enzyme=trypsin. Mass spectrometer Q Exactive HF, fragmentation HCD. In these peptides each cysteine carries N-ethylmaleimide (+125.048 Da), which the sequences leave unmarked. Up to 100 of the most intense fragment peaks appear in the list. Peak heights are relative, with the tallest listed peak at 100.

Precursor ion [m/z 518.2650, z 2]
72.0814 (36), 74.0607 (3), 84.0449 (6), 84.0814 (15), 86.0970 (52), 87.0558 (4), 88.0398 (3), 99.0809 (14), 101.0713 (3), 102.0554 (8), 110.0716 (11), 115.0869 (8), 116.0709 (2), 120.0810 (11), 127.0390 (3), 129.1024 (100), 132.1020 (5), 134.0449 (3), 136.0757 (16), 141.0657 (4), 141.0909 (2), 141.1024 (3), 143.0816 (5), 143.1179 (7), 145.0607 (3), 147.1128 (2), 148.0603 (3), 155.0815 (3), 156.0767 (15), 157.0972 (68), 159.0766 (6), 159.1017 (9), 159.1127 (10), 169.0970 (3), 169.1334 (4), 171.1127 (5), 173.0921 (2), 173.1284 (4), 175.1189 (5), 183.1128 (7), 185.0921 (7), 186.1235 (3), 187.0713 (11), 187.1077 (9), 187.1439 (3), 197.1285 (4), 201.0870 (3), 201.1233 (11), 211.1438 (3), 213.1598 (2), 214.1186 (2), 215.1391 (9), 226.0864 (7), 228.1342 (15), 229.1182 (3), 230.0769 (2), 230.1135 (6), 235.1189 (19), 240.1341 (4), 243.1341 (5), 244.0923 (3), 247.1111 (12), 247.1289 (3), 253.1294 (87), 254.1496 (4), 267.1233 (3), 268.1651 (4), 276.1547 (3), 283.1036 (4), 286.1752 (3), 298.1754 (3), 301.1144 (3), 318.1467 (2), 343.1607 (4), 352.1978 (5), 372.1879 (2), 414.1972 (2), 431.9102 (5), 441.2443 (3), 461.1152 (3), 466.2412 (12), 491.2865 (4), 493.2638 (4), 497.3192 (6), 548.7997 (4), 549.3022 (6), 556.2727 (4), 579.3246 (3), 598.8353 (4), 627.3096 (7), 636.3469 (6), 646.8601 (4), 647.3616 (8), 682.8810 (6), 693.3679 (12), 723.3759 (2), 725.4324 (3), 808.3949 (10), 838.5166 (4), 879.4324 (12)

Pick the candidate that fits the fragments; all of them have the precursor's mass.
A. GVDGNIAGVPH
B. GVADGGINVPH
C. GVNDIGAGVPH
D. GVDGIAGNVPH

B, which is GVADGGINVPH. Matched b and y ion counts: 7 for A, 12 for B, 7 for C and 6 for D.

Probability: 0.99
Fragment assignments:
72.08 immonium V
86.10 immonium L/I
87.06 immonium N
88.04 immonium D
110.07 immonium H
129.10 a2
143.12 internal VA-CO
156.08 y1
157.10 b2
159.08 internal AD-CO
169.13 internal VP-CO
171.11 internal VA
186.12 internal NV-CO
187.07 internal AD
197.13 internal VP
214.12 internal NV
228.13 b3
230.08 internal DGG
235.12 y2-H2O
244.09 internal ADG
253.13 y2
301.11 internal ADGG
343.16 b4
352.20 y3
466.24 y4
579.32 y5
636.35 y6
693.37 y7
808.39 y8
879.43 y9